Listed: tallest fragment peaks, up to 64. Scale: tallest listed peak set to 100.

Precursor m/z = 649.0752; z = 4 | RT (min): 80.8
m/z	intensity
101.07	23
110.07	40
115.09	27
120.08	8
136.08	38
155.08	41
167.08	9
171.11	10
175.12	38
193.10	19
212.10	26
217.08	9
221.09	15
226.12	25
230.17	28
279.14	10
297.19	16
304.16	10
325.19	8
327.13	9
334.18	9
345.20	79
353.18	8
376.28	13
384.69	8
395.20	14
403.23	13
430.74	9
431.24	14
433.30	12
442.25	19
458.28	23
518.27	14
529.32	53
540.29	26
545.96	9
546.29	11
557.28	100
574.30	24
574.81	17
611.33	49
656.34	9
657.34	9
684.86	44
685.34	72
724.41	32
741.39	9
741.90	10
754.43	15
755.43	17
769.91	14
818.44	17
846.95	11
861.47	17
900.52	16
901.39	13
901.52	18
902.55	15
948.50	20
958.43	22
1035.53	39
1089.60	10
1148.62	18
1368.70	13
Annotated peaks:
  175.12 y(1) +R
  304.16 y(2) +E
  403.23 y(3) +V
  540.29 y(4) +H
  611.33 y(5) +A
  724.41 y(6) +I
  861.47 y(7) +H
  431.24 y(7)(2+)
  948.50 y(8) +S
  1035.53 y(9) +S
  518.27 y(9)(2+)
  1148.62 y(10) +L
  574.81 y(10)(2+)
  656.34 y(11)(2+) +Y
  1368.70 y(12) +G
  684.86 y(12)(2+)
  741.39 y(13)(2+) +L
  769.91 y(14)(2+) +G
  818.44 y(15)(2+) +P
  545.96 y(15)(3+)
  846.95 y(16)(2+) +G
  345.20 b(1) +[+229.1629]-D
  442.25 b(2) +P
  557.28 b(3) +D
  958.43 b(7)
  155.08 int(GP)
  171.11 int(GL)
  193.10 int(GY-CO)
  212.10 int(GPG)
  217.08 int(TD)
  221.09 int(GY)
  325.19 int(GPGL)
  327.13 int(DGPG)
  334.18 int(LGY)
  101.07 Q immonium
  110.07 H immonium
  136.08 Y immonium
  230.17 intact tag
  546.29 y(15)(3+) isotope
  741.90 y(13)(2+) isotope
Peptide call: [+229.1629]-DPDQTDGPGLGYLSSHIAHVER 99%
Modified residues: a TMT 6/10/11-plex tag on the N-terminus
Chemical formula: C109[13C]4H174N31[15N]O38
Calculated mass: 2592.2771 Da
Precursor error: -2.1 ppm
Explained intensity: 68%
Bonds covered: 19 of 21
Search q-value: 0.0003
Organism: Canis lupus
Stretches of unproven order: Q4-D6

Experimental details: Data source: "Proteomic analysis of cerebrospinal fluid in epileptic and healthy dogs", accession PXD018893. This one is from Canis lupus familiaris. Sample details: material: cerebrospinal fluid. Peptides were generated by digestion with trypsin. Measurements were performed with Q Exactive Plus as the instrument.